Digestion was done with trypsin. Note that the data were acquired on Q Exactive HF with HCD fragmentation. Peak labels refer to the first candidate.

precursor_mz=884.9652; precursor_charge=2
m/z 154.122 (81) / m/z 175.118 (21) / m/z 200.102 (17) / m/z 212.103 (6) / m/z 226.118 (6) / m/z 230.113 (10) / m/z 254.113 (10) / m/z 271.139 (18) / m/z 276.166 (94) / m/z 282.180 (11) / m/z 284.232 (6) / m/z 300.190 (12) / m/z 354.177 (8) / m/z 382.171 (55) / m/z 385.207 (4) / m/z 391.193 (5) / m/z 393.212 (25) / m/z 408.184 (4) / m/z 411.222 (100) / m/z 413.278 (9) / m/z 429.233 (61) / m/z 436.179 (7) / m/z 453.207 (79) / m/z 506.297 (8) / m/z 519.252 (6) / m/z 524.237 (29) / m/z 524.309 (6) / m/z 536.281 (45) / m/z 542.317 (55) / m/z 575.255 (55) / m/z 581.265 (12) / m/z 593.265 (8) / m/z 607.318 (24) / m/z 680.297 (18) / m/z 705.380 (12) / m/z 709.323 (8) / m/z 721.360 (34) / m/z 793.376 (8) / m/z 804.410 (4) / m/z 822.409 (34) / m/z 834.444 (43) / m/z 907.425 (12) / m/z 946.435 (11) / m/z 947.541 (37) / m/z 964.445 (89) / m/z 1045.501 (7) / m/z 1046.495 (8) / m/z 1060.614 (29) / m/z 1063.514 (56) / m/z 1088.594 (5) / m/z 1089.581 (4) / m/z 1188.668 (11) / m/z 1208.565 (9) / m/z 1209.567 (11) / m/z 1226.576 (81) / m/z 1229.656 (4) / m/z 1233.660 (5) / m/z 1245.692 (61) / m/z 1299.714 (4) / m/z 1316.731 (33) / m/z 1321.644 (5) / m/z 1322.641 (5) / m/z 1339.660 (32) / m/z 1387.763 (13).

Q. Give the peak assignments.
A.
m/z 175.118: y1
m/z 536.281: y4
m/z 607.318: y5
m/z 721.360: y6
m/z 834.444: y7
m/z 1060.614: y9
m/z 1188.668: y10
m/z 1245.692: y11
m/z 1316.731: y12
m/z 1387.763: y13
m/z 254.113: b3
m/z 382.171: b4
m/z 453.207: b5
m/z 581.265: b7
m/z 709.323: b8
m/z 822.409: b9
m/z 1233.660: b13
m/z 519.252: y4-NH3
m/z 436.179: b5-NH3
m/z 226.118: a3
m/z 354.177: a4
m/z 200.102: int(AAG)
m/z 271.139: int(AAQ)

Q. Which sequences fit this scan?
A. [Gln->pyro-Glu]-QAAQAAGQLLLNAPTYR, 0.99

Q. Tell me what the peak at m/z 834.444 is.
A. The peak at m/z 834.444 is assigned to y7, which represents the last 7 residues (LNAPTYR), charge 1+.

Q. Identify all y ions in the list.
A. y1, y4, y5, y6, y7, y9, y10, y11, y12 and y13.

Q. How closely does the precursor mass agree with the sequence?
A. The calculated m/z equals 884.9707; accordingly, the error equals -6.2 ppm.

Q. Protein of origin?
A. Ubiquitin carboxyl-terminal hydrolase (CHLRE_02g080350v5, A0A2K3E0J5), residues 93 to 109.